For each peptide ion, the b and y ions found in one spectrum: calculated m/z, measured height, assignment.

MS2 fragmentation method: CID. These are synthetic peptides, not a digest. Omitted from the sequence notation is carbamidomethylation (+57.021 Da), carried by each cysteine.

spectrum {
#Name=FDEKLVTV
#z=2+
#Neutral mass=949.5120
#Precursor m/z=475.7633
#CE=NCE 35
ProductMz,Relative %,assignment
219.134,67,y2
260.624,3,b4^2
263.103,38,b2
318.202,4,y3
344.716,3,y6^2
366.700,3,b6^2
392.145,9,b3
402.229,7,y7^2
417.224,45,b7^2
431.286,9,y4
520.240,4,b4
559.381,13,y5
633.324,10,b5
688.424,66,y6
732.393,100,b6
803.451,13,y7
833.440,79,b7
}

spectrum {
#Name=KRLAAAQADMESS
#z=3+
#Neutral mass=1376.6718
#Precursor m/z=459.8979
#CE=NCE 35
ProductMz,Relative %,assignment
193.082,14,y2
463.264,5,b9^2
528.785,10,b10^2
593.306,95,b11^2
636.822,100,b12^2
}

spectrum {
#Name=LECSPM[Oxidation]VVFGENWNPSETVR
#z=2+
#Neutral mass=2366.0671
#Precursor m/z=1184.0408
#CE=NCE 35
ProductMz,Relative %,assignment
375.235,7,y3
403.165,1,b3
490.197,5,b4
504.278,3,y4
587.249,1,b5
591.310,8,y5
644.799,2,y11^2
688.362,100,y6
734.285,5,b6
767.868,4,y13^2
802.405,57,y7
817.402,1,y14^2
833.353,12,b7
890.920,5,y15^2
932.422,33,b8
939.446,52,y16^2
982.962,7,y17^2
988.485,23,y8
1062.978,18,y18^2
1079.490,25,b9
1102.528,42,y9
1127.499,5,y19^2
1136.511,22,b10
1231.570,8,y10
1265.554,12,b11
1288.592,68,y11
1379.597,7,b12
1435.660,96,y12
1534.729,42,y13
1565.676,19,b13
1633.797,11,y14
1679.719,29,b14
1776.772,2,b15
1780.832,3,y15
1863.804,2,b16
1877.885,9,y16
1964.917,3,y17
1992.847,4,b17
}

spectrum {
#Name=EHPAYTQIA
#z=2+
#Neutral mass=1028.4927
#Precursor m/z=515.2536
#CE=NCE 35
ProductMz,Relative %,assignment
203.139,4,y2
299.635,2,b5^2
331.198,3,y3
414.188,12,b7^2
432.245,4,y4
435.199,3,b4
450.732,1,y8^2
470.730,100,b8^2
595.309,2,y5
598.262,6,b5
699.310,24,b6
763.398,2,y7
827.368,29,b7
}